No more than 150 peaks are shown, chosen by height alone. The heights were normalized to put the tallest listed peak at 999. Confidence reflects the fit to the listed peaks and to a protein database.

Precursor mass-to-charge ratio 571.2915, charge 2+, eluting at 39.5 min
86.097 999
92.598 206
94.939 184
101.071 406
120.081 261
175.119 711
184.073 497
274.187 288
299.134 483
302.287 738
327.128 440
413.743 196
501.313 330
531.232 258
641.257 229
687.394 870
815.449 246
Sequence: [Gln->pyro-Glu]-QSGAQWNLVR (prob. 99%)
Theoretical neutral mass: 1140.5676 Da; Precursor mass error: +0.7 ppm; Explained intensity: 65%; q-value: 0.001; Protein: Peptidase S8/S53 domain-containing protein (G6F51_003424, A0A9P6YHU6); Protein's organism: Rhizopus oryzae; Measured neutral mass: 1140.568 Da; Stretches of unproven order: Q1-A4, N7-L8
Labelled peaks:
m/z 175.119: y1
m/z 274.187: y2
m/z 501.313: y4
m/z 687.394: y5
m/z 815.449: y6
m/z 327.128: b4
m/z 299.134: a4
m/z 86.097: imm(L/I)
m/z 101.071: imm(Q)

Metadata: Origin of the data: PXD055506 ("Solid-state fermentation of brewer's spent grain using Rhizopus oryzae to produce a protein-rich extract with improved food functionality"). Species in the dataset: Hordeum vulgare and Rhizopus arrhizus. Proteins extracted in iST PreOmics Lyse buffer with focused ultrasonication, digested with the iST PreOmics kit; LC-MS/MS on a Q Exactive HF. Sample conditions: treatment: solid-state fermentation with Rhizopus oryzae; material: brewer's spent grain. Peptides were produced with trypsin as the protease. The instrument was Q Exactive HF, and the fragmentation method was HCD.